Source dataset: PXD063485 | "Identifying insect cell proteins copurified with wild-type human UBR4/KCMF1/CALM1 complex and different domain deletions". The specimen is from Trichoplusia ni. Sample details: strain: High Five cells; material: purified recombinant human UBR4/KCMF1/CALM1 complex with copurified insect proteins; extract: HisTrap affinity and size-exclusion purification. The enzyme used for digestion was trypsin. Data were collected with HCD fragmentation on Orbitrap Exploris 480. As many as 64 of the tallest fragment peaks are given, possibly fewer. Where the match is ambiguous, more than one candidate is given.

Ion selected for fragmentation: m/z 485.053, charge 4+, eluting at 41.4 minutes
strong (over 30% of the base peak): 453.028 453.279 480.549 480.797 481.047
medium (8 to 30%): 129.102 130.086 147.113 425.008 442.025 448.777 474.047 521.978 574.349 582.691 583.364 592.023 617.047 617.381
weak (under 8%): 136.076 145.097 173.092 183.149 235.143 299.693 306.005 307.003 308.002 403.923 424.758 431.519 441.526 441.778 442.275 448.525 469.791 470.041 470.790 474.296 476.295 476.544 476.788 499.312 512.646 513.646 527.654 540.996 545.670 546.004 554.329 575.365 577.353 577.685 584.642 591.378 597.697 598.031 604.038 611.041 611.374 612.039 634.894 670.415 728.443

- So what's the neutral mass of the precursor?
  From (m/z − 1.00728) × 4 we get 1936.183 Da.

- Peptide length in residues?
  Residues: 17.

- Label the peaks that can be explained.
  129.10: y1-18, 130.09: y1-17, 145.10: a2, 147.11: y1, 173.09: b2, 299.69: b5^2, 403.92: b11^3, 442.28: b4, 470.79: b9^2, 480.55: precursor-18^4, 480.80: precursor-17^4, 481.05: precursor-17^4 isotope, 499.31: y8^2, 527.65: b14^3, 591.38: y10^2, 597.70: b16^3, 598.03: b16^3 isotope, 634.89: y11^2, 670.42: y12^2, 728.44: y6

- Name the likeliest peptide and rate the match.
  1. ATLRRASAILRSQRPIK	99%

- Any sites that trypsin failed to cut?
  3 missed: after R4, R5 and R11.